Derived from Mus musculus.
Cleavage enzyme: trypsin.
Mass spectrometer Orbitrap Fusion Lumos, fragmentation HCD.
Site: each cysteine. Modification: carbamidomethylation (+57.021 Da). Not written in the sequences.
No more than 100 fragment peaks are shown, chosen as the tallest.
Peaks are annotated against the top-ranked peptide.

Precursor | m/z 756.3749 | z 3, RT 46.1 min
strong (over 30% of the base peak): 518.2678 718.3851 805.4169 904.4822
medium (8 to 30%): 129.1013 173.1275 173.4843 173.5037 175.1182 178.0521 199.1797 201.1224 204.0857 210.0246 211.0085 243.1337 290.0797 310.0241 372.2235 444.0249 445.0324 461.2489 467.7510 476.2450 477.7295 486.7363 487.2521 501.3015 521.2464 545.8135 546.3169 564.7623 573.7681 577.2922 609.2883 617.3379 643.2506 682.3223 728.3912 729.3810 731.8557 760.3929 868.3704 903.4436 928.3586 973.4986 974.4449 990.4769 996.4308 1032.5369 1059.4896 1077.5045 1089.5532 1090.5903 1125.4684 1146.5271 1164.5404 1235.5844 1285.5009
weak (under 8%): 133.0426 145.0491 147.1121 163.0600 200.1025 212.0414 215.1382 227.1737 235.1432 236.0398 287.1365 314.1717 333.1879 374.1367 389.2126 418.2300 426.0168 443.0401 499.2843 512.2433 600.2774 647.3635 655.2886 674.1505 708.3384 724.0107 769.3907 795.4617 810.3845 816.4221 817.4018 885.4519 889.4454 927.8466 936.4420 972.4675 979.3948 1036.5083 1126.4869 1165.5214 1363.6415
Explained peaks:
y8 805.4169
y5 518.2678
y9 904.4822
y7 718.3851
y6 617.3379
y10 1032.5369
b13-H2O++ 609.2883
b15++ 731.8557
b12-H2O++ 573.7681
b10-H2O++ 486.7363
b7 729.3810
y4 461.2489
b9 903.4436
b13 1235.5844
b11 1077.5045
b12-H2O 1146.5271
b11-H2O 1059.4896
b14++ 682.3223
b10 990.4769
y1 175.1182
b12 1164.5404
b5 499.2843
b14 1363.6415
b8 816.4221
y3 333.1879
b10-H2O 972.4675
internal SAQ 287.1365
internal ALE 314.1717
Best hit: KGALETESSSSSAQVSTVGQASR
Match confidence: very high
Precursor mass error: -0.4 ppm
From protein: Trinucleotide repeat-containing gene 6B protein (Tnrc6b, Q8BKI2)
Measured neutral mass: 2266.103 Da
Likely interfering peptide: ILCEQCMTSNQK [z=2] - y1 147.1121, b2 227.1737, y3 389.2126, y4 476.2450, y5 577.2922, y6 708.3384, y7 868.3704, y8 996.4308, y9 1125.4684, y10 1285.5009